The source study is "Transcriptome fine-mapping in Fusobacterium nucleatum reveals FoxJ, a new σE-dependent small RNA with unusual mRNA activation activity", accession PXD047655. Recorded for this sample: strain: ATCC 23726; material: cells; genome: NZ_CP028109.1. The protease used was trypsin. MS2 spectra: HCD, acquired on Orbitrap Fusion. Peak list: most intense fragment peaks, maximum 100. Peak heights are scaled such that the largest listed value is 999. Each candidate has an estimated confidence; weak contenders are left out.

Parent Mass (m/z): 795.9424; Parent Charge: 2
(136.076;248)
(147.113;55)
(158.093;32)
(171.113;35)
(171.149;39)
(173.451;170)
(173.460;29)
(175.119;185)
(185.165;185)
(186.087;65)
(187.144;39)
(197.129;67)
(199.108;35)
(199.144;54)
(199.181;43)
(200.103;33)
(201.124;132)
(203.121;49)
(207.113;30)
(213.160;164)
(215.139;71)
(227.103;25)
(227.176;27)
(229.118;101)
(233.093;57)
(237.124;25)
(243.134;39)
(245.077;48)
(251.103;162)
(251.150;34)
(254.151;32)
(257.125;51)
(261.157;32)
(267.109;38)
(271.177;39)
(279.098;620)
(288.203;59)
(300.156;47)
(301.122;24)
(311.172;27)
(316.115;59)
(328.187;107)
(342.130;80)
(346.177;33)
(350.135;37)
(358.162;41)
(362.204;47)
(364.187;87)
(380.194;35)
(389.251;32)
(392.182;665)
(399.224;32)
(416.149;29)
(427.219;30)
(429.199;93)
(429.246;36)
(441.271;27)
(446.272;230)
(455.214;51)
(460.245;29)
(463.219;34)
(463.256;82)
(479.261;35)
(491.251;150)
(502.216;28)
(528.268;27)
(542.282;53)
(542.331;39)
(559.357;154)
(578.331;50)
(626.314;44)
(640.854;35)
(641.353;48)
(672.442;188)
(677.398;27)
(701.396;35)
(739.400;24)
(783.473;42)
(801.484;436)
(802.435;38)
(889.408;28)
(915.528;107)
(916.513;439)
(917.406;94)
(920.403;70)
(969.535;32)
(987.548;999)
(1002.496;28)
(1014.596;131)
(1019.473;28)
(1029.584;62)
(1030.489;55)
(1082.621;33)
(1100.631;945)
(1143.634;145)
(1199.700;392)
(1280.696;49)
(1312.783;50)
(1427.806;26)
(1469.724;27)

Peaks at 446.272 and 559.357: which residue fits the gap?
The spacing comes out at 113.085. That corresponds to leucine or isoleucine (L/I), residue mass 113.084.

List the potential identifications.
YDIVIADEILGTLR, 99%

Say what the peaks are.
175.119 [y1]; 288.203 [y2]; 389.251 [y3]; 446.272 [y4]; 559.357 [y5]; 672.442 [y6]; 801.484 [y7]; 916.513 [y8]; 987.548 [y9]; 1100.631 [y10]; 1199.700 [y11]; 1312.783 [y12]; 1427.806 [y13]; 279.098 [b2]; 392.182 [b3]; 491.251 [b4]; 158.093 [y1-NH3]; 271.177 [y2-NH3]; 429.246 [y4-NH3]; 542.331 [y5-NH3]; 783.473 [y7-H2O]; 969.535 [y9-H2O]; 1082.621 [y10-H2O]; 251.103 [a2]; 364.187 [a3]; 463.256 [a4]; 171.113 [internal LG]; 185.165 [internal IV-CO]; 187.144 [internal TL-CO]; 197.129 [internal TL-H2O]; 199.181 [internal IL-CO]; 201.124 [internal DI-CO]; 213.160 [internal IV]; 215.139 [internal TL]; 227.176 [internal IL]; 229.118 [internal DI]; 243.134 [internal EI]; 245.077 [internal DE]; 300.156 [internal IAD]; 316.115 [internal ADE]; 328.187 [internal DIV]; 358.162 [internal DEI]; 399.224 [internal VIAD]; 429.199 [internal IADE]; 441.271 [internal DIVI]; 136.076 [Y immonium]

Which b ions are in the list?
b2, b3 and b4.

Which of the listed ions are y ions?
y1, y2, y3, y4, y5, y6, y7, y8, y9, y10, y11, y12 and y13.